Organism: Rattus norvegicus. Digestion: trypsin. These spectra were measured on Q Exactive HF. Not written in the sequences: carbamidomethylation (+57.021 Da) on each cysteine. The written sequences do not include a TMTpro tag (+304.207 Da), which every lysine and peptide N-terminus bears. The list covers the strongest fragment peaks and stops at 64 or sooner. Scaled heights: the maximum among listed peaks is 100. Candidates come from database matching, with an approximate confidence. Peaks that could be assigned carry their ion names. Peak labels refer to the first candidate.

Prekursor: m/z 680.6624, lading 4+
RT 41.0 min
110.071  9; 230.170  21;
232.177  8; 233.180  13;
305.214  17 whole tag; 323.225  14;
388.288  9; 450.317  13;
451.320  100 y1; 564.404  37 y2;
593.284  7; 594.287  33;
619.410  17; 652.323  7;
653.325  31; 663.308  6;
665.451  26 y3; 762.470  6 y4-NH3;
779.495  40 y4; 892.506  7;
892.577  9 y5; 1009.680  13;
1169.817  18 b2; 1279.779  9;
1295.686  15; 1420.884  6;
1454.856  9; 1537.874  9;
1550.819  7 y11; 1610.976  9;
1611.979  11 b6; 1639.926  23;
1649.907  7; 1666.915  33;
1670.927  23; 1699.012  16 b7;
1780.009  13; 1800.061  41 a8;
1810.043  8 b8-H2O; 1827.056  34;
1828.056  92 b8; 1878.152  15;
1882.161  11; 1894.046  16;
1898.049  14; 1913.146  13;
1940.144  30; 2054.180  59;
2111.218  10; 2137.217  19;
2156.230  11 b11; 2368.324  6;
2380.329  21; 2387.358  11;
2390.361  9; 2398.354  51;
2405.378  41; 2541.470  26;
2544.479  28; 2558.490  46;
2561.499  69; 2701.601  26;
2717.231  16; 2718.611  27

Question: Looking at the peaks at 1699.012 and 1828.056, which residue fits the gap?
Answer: Peak-to-peak difference 129.044; matches glutamate (E), residue mass 129.043.

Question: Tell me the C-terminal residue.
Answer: The residue is lysine (K).

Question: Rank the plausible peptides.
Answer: KKPCGQSEINTLK [99%]

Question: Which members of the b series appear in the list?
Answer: b2, b6, b7, b8 and b11.

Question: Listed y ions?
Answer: y1, y2, y3, y4, y5 and y11.

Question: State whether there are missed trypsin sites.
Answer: 1 found, after K1.

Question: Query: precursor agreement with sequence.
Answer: With a calculated m/z of 680.6625, the error comes to -0.1 ppm.